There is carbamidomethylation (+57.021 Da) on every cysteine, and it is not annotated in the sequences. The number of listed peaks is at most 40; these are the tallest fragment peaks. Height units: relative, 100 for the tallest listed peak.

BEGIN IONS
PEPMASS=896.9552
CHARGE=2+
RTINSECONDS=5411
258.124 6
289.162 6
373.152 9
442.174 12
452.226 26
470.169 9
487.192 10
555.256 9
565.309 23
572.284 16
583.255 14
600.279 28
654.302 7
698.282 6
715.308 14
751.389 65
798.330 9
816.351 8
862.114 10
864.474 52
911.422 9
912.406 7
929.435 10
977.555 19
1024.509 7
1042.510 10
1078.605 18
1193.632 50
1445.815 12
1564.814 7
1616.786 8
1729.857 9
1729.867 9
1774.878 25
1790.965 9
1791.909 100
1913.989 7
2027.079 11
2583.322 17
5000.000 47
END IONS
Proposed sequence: WADNIDTIIWLYNR, probability 99%
Mods: none
Molecular formula: C84H121N21O23
Precursor mass error: +0.8 ppm
Explained intensity: 58%
Bonds covered: 11 of 13
Measured neutral mass: 1791.896 Da
Order taken from the database: W1-A2, N13-R14
Identified fragments:
y_5 751.389
y_6 864.474
y_9 1193.632
b_5 600.279
y_3 452.226
y_4 565.309
y_7 977.555
y_8 1078.605
a_5 572.284
b_5-NH3 583.255
b_6 715.308
b_4 487.192
b_9 1042.510
b_8 929.435
b_8-H2O 911.422
b_3 373.152
b_4-NH3 470.169
b_7 816.351
b_8-NH3 912.406
b_9-H2O 1024.509
b_6-NH3 698.282
y_2 289.162
b_2 258.124

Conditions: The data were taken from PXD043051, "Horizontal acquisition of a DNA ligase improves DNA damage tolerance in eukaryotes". Organism of origin: Adineta vaga. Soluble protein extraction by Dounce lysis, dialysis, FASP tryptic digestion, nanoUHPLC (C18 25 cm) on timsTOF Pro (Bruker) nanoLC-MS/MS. Recorded for this sample: material: whole animal soluble protein extract. Proteins were proteolysed with trypsin. Instrument | timsTOF Pro.